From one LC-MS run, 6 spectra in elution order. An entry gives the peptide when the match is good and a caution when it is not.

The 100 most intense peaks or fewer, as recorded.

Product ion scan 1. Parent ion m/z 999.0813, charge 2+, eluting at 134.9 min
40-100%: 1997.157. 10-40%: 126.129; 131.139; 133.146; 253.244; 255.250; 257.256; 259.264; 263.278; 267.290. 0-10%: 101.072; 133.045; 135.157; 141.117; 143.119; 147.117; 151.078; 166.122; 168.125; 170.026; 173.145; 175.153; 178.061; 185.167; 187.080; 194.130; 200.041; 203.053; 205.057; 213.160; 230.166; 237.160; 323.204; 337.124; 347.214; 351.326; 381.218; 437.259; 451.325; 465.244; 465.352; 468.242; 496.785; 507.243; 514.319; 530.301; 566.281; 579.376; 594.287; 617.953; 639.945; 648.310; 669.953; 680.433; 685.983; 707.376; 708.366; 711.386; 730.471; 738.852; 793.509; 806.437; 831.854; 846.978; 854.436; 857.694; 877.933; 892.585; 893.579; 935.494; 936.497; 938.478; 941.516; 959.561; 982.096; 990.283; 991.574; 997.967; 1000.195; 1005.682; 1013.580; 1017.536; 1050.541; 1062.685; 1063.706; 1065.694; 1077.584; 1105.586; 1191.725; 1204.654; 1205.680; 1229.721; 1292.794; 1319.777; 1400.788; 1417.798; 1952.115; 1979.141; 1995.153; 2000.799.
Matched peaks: {"451.33": "y1 +K(+304.21)", "579.38": "y2 +Q", "680.43": "y3 +T", "793.51": "y4 +L", "892.59": "y5 +V", "1062.69": "y7 +GL", "1191.73": "y8 +E", "465.24": "b1 +(+304.21)-C(+57.02)", "594.29": "b2 +E", "707.38": "b3 +L", "806.44": "b4 +V", "935.49": "b5 +E", "1105.59": "b7 +GL", "1204.65": "b8 +V", "1400.79": "b10-H2O", "1997.16": "parent", "101.07": "Imm-Q", "126.13": "reporter ion", "131.14": "reporter ion", "133.15": "reporter ion", "135.16": "reporter ion", "936.50": "b5 13C"}
Shortlist:
1. (+304.21)-C(+57.02)ELVEGLVLTQK(+304.21) - 90%
Chemical formula: C76[13C]14H155N17[15N]4O26S | Error: -2.2 ppm | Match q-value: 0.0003 | Residues whose order the peaks leave open: G6-L7

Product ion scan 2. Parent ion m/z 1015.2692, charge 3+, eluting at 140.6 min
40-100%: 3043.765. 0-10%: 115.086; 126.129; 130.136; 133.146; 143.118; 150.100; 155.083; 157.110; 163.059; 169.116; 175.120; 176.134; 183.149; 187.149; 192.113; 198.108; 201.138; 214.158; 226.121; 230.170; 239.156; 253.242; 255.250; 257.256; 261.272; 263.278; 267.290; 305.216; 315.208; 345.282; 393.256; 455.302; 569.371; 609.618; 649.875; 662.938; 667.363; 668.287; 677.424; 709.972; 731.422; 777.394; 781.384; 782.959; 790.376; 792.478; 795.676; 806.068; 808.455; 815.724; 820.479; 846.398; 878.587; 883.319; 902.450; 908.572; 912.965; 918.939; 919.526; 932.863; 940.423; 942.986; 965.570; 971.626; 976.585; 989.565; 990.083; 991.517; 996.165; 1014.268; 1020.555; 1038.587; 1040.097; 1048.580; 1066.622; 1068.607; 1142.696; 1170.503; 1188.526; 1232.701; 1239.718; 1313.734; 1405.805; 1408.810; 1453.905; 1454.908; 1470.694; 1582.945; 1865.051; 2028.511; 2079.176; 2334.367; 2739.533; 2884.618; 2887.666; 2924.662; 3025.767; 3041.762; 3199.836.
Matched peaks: {"175.12": "y1 +R", "569.37": "y5", "908.57": "y8 +PIE", "965.57": "y9 +G", "1066.62": "y10 +T", "731.42": "y14 2+", "2334.37": "y19", "1313.73": "y21 2+ +YE", "1142.70": "b4", "1453.91": "b7 +PLT", "1582.95": "b8 +E", "820.48": "b9 2+ +G", "1865.05": "b11 +PQ", "989.57": "b12 2+ +I", "2079.18": "b13 +T", "1040.10": "b13 2+", "1068.61": "b14 2+ +G", "157.11": "y1-H2O", "782.96": "b8-H2O 2+", "3043.77": "parent", "305.22": "tag ion", "126.13": "reporter ion", "130.14": "reporter ion", "133.15": "reporter ion", "1454.91": "b7 13C"}
Shortlist:
1. (+304.21)-IYEK(+304.21)PLTEGPQITGPIEVPVVR - 60%

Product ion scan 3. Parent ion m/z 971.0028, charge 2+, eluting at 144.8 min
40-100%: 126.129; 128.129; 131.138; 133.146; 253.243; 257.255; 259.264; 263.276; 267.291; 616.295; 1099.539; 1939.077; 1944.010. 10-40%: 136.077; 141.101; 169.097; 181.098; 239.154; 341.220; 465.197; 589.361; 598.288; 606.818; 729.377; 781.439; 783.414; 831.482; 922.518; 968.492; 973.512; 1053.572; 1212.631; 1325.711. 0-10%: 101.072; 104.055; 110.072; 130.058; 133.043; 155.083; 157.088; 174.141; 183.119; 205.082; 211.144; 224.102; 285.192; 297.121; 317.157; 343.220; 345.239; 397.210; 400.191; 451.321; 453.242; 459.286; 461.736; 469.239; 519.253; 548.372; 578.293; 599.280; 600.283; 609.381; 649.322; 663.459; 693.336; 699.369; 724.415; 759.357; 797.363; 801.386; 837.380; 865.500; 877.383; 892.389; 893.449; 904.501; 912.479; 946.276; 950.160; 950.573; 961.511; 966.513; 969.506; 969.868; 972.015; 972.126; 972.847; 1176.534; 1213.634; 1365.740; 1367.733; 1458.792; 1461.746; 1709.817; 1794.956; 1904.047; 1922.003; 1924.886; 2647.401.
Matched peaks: {"205.08": "y2 +GE", "616.30": "y6", "729.38": "y7 +L", "973.51": "y9 +MI", "783.41": "b4", "968.49": "b6 +QG", "1099.54": "b7 +M", "1212.63": "b8 +I", "1325.71": "b9 +L", "598.29": "y6-H2O", "101.07": "Imm-Q", "104.06": "Imm-M", "126.13": "reporter ion", "128.13": "reporter ion", "131.14": "reporter ion", "133.15": "reporter ion", "1213.63": "b8 13C"}
Shortlist:
1. (+304.21)-TEFTQGMILPTVNGE - 55%

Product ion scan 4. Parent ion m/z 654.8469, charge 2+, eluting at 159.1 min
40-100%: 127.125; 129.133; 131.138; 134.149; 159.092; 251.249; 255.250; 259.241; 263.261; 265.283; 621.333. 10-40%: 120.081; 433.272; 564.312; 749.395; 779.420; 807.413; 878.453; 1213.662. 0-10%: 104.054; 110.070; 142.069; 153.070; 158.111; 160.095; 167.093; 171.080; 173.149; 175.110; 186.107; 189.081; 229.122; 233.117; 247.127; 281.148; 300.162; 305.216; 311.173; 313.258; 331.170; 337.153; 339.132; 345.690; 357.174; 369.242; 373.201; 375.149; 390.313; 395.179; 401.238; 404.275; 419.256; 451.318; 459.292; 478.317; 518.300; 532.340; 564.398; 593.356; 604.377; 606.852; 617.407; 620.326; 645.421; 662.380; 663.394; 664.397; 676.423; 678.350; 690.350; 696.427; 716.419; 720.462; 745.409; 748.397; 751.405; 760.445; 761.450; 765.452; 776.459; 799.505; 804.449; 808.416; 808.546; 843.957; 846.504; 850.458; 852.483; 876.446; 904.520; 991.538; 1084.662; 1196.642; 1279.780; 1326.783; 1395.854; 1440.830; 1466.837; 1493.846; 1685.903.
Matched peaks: {"247.13": "y2 +DL", "433.27": "b1 +(+304.21)-Q", "564.31": "b2 +M", "621.33": "b3 +G", "807.41": "b4 +W", "878.45": "b5 +A", "991.54": "b6 +L", "779.42": "a4", "850.46": "a5", "375.15": "int. MGW", "104.05": "Imm-M", "159.09": "Imm-W", "305.22": "tag ion", "127.13": "reporter ion", "129.13": "reporter ion", "131.14": "reporter ion", "134.15": "reporter ion", "160.10": "Imm-W 13C", "808.42": "b4 13C"}
Shortlist:
1. (+304.21)-QMGWALADL - 99%
Chemical formula: C53[13C]7H94N12[15N]2O16S | Error: -5.8 ppm | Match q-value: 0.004 | Residues whose order the peaks leave open: D8-L9

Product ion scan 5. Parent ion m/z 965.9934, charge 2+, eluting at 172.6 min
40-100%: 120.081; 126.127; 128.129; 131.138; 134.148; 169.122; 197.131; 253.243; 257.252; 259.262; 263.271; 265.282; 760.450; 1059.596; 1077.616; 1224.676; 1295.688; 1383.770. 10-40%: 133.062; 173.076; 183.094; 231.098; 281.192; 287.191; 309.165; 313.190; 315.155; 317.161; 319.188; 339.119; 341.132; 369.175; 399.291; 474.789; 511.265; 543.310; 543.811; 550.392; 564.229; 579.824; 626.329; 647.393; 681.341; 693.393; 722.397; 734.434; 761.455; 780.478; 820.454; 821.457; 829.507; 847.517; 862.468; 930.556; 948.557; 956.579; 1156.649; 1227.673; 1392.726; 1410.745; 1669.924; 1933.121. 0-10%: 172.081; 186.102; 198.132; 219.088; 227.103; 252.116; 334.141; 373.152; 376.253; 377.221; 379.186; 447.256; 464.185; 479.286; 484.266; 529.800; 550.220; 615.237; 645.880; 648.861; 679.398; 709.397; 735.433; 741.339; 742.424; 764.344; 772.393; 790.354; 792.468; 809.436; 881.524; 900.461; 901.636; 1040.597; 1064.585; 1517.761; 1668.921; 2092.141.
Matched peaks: {"376.25": "b1 +(+304.21)-A", "647.39": "b4 +GTL", "734.43": "b5 +S", "847.52": "b6 +I", "948.56": "b7 +T", "1077.62": "b8 +E", "1224.68": "b9 +F", "1295.69": "b10 +A", "1410.75": "b11 +D", "829.51": "b6-H2O", "930.56": "b7-H2O", "1059.60": "b8-H2O", "1392.73": "b11-H2O", "334.14": "int. FAD", "120.08": "Imm-F", "126.13": "reporter ion", "128.13": "reporter ion", "131.14": "reporter ion", "134.15": "reporter ion", "735.43": "b5 13C"}
Shortlist:
1. (+304.21)-AGTLSITEFADMLSGN - 99%
Chemical formula: C77[13C]7H136N18[15N]2O29S | Error: +2.3 ppm | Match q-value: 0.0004 | Residues whose order the peaks leave open: G2-L4, M12-N16

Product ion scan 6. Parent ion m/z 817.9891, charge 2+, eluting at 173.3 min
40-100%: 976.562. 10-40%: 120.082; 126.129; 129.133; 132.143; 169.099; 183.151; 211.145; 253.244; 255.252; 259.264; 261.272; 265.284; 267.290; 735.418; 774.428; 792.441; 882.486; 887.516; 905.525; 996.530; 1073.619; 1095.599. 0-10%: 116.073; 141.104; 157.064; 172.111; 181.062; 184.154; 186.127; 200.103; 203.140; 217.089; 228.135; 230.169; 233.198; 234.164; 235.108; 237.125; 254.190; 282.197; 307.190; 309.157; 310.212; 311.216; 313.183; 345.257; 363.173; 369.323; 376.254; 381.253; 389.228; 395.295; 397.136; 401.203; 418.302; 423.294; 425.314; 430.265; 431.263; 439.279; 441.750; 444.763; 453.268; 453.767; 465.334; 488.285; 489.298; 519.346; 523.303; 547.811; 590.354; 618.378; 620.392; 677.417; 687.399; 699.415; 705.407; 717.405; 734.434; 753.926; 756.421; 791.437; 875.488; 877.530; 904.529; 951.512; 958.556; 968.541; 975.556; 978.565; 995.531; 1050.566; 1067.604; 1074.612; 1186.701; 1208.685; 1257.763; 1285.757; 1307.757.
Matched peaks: {"237.13": "y2 +FA", "376.25": "b1 +(+304.21)-A", "618.38": "b3 +LE", "705.41": "b4 +S", "792.44": "b5 +S", "905.53": "b6 +I", "976.56": "b7 +A", "1073.62": "b8 +P", "1186.70": "b9 +I", "1285.76": "b10 +V", "431.26": "y4-H2O", "687.40": "b4-H2O", "774.43": "b5-H2O", "887.52": "b6-H2O", "958.56": "b7-H2O", "677.42": "a4", "877.53": "a6", "169.10": "int. AP", "183.15": "int. PI-CO", "211.15": "int. PI", "310.21": "int. PIV", "423.29": "int. PIVI", "120.08": "Imm-F", "126.13": "reporter ion", "129.13": "reporter ion", "132.14": "reporter ion", "184.15": "int. PI-CO 13C", "311.22": "int. PIV 13C"}
Shortlist:
1. (+304.21)-ALESSIAPIVIFA - 99%
Chemical formula: C71[13C]7H128N14[15N]2O21 | Error: +1.3 ppm | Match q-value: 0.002 | Residues whose order the peaks leave open: L2-E3, F12-A13

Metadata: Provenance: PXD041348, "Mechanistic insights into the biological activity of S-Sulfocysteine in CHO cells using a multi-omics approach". This one is from Cricetulus griseus. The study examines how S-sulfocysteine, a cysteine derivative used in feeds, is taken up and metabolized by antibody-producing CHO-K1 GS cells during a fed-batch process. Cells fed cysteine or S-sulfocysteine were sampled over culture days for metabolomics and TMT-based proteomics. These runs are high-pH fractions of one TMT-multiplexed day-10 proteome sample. Sample conditions: run type: fraction series; strain: CHO-K1 GS; material: cells; extract: tryptic peptides, high pH reversed-phase fraction; fraction: fraction 3. Digest: trypsin. The instrument used was timsTOF Pro.